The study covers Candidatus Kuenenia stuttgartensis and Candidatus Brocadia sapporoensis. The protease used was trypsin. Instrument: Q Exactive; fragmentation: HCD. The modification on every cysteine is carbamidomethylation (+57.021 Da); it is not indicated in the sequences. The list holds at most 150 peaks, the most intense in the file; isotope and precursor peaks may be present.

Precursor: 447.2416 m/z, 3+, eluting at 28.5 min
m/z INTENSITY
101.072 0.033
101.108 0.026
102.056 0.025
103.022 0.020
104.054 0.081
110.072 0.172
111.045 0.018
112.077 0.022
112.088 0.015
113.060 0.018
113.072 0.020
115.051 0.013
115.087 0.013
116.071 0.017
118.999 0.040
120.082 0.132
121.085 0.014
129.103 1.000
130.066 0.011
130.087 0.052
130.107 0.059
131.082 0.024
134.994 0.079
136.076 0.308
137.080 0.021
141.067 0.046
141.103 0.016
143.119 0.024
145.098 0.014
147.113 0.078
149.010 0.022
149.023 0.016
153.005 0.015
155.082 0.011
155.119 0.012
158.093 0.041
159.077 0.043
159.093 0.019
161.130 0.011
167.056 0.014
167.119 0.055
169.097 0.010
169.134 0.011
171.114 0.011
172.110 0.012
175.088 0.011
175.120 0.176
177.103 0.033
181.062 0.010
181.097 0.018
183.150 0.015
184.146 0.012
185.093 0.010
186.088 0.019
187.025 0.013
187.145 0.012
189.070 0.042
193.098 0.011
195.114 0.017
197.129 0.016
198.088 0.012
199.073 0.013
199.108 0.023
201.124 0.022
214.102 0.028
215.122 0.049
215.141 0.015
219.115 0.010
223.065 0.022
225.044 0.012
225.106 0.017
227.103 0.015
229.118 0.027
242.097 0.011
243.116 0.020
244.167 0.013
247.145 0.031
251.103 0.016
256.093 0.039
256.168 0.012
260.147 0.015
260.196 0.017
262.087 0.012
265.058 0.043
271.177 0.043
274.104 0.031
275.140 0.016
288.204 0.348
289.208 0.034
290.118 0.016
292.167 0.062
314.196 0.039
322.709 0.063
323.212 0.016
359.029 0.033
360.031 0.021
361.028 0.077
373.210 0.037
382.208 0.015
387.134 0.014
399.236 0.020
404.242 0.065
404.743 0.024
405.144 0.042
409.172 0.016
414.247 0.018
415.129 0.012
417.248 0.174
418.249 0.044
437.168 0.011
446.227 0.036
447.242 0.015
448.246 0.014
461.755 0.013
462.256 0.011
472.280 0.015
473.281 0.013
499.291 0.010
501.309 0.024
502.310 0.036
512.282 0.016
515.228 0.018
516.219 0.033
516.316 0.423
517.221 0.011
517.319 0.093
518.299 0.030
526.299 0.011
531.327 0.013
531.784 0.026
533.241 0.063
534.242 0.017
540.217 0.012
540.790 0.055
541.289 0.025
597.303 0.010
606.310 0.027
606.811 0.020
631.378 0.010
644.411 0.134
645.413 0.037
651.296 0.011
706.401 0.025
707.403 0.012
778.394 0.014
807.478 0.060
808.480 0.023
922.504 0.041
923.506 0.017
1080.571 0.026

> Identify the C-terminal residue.
The residue is arginine (R).

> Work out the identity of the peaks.
ion	m/z
a1	101.108
immonium E	102.056
immonium M	104.054
immonium R-NH3	112.088
internal-GT-CO	131.082
immonium Y	136.076
immonium Y isotope	137.080
internal-GT-H2O	141.067
y1-NH3	158.093
internal-GT	159.077
y1	175.120
internal-MG	189.070
internal-VE-CO	201.124
internal-VE	229.118
b2-NH3	243.116
internal-GTD-H2O	256.093
b2	260.147
y2-NH3	271.177
internal-GTD	274.104
y2	288.204
y2 isotope	289.208
internal-MGT	290.118
internal-YK	292.167
y5-NH3++	314.196
y5++	322.709
y5++ isotope	323.212
y3-H2O	399.236
y6++	404.242
y6++ isotope	404.743
internal-MGTD	405.144
y3	417.248
y3 isotope	418.249
internal-GTDY	437.168
prec+++	447.242
y7++	461.755
y7++ isotope	462.256
y4-NH3	499.291
y8++	512.282
b5-H2O	515.228
b5-NH3	516.219
y4	516.316
b5-NH3 isotope	517.221
y4 isotope	517.319
y9-H2O++	531.784
b5	533.241
b5 isotope	534.242
y9++	540.790
y9++ isotope	541.289
y10-H2O++	597.303
y10++	606.310
y10++ isotope	606.811
y5	644.411
y5 isotope	645.413
y6	807.478
y6 isotope	808.480
y7	922.504
y7 isotope	923.506
y9	1080.571

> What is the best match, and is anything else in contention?
1. KMGTDYKVEIR, probability 99%

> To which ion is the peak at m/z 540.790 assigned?
m/z 540.790 is due to y9++, that is, the last 9 residues (GTDYKVEIR), charge 2+.

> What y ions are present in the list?
y1, y2, y3, y4, y5, y6, y7, y8, y9 and y10.

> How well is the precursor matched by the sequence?
Error in ppm: +4.8 (calculated m/z 447.2395).